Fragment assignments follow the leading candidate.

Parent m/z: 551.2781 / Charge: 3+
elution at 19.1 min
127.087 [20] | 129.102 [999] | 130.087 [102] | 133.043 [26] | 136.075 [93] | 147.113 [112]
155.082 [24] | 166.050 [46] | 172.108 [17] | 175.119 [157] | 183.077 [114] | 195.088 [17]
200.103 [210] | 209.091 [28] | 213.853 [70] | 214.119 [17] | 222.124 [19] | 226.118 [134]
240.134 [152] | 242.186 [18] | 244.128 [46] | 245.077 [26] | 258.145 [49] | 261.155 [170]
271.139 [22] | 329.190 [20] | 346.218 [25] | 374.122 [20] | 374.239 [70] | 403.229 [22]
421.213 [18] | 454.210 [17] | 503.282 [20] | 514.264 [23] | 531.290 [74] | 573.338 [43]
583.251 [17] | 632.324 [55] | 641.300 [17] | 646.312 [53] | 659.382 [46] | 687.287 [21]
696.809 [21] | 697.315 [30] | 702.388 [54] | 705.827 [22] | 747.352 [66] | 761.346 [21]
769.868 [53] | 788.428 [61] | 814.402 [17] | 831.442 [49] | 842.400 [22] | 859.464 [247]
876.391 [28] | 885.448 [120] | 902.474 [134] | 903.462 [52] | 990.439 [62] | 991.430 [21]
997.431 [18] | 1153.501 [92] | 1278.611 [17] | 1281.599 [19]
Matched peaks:
y1 +K 147.113
y2 +N 261.155
y3 +L 374.239
y4 +E 503.282
y5 +E 632.324
y6 +D 747.352
y7 +E 876.391
y8 +N 990.439
y9 +Y 1153.501
y10 +K 1281.599
y10 2+ 641.300
y11 2+ +E 705.827
y12 2+ +K 769.868
b2 +IK 242.186
y1-H2O 129.102
y1-NH3 130.087
y2-NH3 244.128
y11-NH3 2+ 697.315
int. EDE 374.122
Y immonium 136.075
Proposed sequence: IKEKYNEDEELNK, probability 0.99
Modifications: none
Molecular formula: C71H114N18O27
Calculated mass: 1650.8101 Da
Mass error: +1.4 ppm
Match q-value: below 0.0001
Protein's organism: Dreissena polymorpha
Neutral mass: 1650.812 Da
Order not fixed by the main ion series: none

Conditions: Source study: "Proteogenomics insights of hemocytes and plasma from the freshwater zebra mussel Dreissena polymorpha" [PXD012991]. Species of origin: Dreissena polymorpha. Proteogenomic study of zebra mussel hemolymph combining RNA-seq-derived protein databases with shotgun proteomics to discover immune proteins in hemocytes and plasma. Four hemolymph-derived protein samples were analysed. Enzyme used for proteolysis: trypsin. The data come from Q Exactive.